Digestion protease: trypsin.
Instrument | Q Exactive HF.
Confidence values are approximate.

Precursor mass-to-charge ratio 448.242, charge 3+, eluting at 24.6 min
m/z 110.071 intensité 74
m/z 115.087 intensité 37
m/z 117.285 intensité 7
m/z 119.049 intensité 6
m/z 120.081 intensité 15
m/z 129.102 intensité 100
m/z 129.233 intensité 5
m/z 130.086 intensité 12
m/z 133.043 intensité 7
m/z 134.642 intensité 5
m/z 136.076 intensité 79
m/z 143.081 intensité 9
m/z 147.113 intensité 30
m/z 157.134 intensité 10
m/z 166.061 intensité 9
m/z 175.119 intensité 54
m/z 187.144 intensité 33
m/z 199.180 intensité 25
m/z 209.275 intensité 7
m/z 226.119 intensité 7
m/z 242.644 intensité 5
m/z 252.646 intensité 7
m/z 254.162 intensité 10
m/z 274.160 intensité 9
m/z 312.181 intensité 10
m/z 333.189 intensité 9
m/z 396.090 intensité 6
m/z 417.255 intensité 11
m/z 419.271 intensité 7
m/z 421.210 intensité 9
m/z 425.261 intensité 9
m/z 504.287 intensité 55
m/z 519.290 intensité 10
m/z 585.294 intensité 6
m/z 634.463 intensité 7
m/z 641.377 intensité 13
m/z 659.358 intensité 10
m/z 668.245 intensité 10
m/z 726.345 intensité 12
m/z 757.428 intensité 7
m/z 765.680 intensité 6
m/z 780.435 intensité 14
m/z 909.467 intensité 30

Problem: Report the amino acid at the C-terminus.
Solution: Residue: arginine (R).

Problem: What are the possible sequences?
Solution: AAYKEYISNKR, secure

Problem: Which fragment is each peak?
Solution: 175.119 (y1) | 417.255 (y3) | 504.287 (y4) | 252.646 (y4++) | 780.435 (y6) | 909.467 (y7) | 519.290 (y8++) | 143.081 (b2) | 726.345 (b6) | 115.087 (a2) | 421.210 (int YKE) | 136.076 (immonium Y)